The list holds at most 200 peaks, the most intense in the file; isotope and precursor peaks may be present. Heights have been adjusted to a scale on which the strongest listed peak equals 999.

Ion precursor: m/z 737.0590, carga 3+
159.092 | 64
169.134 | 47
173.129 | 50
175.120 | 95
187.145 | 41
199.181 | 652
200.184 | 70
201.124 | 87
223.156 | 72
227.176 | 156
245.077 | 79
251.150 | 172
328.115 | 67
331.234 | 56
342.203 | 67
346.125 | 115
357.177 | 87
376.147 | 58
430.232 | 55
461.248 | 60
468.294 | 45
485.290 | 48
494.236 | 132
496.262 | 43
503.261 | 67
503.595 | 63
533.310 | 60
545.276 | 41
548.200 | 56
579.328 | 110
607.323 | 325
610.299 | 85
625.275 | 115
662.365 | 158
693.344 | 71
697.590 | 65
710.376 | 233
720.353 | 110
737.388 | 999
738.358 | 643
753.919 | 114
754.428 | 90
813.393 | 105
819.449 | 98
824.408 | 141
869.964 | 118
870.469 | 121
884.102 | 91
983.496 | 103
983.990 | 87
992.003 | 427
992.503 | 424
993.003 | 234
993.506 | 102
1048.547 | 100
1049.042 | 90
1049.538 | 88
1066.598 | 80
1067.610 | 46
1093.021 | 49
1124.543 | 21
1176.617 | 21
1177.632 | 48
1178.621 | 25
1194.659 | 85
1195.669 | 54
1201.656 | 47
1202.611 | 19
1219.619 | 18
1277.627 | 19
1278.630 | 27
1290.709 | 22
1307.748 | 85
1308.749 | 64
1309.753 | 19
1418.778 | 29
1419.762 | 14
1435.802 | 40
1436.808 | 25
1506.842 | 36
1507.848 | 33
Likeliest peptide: IIDETMAQLQDLKNQHLAK (almost certain, 99%)
Chemical formula: C95H161N27O31S
Calculated mass: 2208.1573 Da
Backbone bonds with an ion: 12 of 18
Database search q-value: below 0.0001
Protein's organism: Mus musculus
Neutral mass: 2208.155 Da
Residues the ladder does not order: D11-Q15, L17-K19
Ions assigned: a2 = 199.181 | a2 13C = 200.184 | y2-NH3 = 201.124 | int. HL-CO = 223.156 | b2 = 227.176 | int. DE = 245.077 | int. HL = 251.150 | int. DET-H2O = 328.115 | y3 = 331.234 | b3 = 342.203 | int. DET = 346.125 | int. LQD = 357.177 | y4 = 468.294 | y5-NH3 = 579.328 | y13^2 = 753.919 | y13^2 13C = 754.428 | y14^2 = 819.449 | y15^2 = 869.964 | y15^2 13C = 870.469 | y17-NH3^2 = 983.496 | y17-NH3^2 13C = 983.990 | y17^2 = 992.003 | y17^2 13C = 992.503 | y17^2 13C2 = 993.003 | y17^2 13C3 = 993.506 | y18^2 = 1048.547 | y18^2 13C = 1049.042 | y18^2 13C2 = 1049.538 | y9 = 1066.598 | y9 13C = 1067.610 | y10-NH3 = 1177.632 | y10 = 1194.659 | y10 13C = 1195.669 | y11-NH3 = 1290.709 | y11 = 1307.748 | y11 13C = 1308.749 | y11 13C2 = 1309.753 | y12-NH3 = 1418.778 | y12 = 1435.802 | y12 13C = 1436.808 | y13 = 1506.842 | y13 13C = 1507.848

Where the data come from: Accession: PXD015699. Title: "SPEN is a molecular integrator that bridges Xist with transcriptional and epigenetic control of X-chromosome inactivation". Taxon: Mus musculus. Recorded for this sample: material: nuclear extract; extract: GFP-trap immunoprecipitate. Enzymatic digestion was performed using trypsin. Run on Q Exactive HF-X, fragmented with HCD.